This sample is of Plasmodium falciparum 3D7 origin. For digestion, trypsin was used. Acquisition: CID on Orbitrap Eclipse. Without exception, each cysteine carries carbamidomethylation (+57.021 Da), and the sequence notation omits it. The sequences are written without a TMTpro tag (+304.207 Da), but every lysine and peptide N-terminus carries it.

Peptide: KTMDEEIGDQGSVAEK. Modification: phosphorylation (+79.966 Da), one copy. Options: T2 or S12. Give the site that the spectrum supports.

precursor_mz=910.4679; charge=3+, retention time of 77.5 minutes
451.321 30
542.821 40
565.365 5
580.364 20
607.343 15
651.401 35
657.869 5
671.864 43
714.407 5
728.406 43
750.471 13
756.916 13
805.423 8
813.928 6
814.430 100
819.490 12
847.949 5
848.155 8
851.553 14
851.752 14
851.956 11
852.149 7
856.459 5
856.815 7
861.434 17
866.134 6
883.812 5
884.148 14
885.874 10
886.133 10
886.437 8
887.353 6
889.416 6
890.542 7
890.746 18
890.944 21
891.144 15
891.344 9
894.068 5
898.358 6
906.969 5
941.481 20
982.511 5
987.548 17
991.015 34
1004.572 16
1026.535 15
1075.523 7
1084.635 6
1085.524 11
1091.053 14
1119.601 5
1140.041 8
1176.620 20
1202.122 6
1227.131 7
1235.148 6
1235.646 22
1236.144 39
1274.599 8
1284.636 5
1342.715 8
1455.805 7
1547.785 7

b6++ at 671.864, b7++ at 728.406 and b9++ at 814.430 can be matched with the modification on S12, but not with it on T2. With the modification at S12, the peptide reads KTMDEEIGDQGS[+79.9663]VAEK.

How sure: 0.99
Peak annotations: y1 451.321, y2 580.364, y3 651.401, y4 750.471, y9 1274.599, b4 1084.635, b4++ 542.821, b5++ 607.343, b6 1342.715, b6++ 671.864, b7 1455.805, b7++ 728.406, b8++ 756.916, b9++ 814.430, b11++ 906.969, b14++ 1075.523, b15++ 1140.041, y5-H3PO4 819.490, y7-H3PO4 1004.572, y7-NH3 1085.524, y8-H3PO4 1119.601, y9-H3PO4 1176.620, y12-H3PO4 1547.785, b9-H2O++ 805.423, b12-H3PO4++ 941.481, b13-H3PO4++ 991.015, b14-H3PO4++ 1026.535, b15-H3PO4++ 1091.053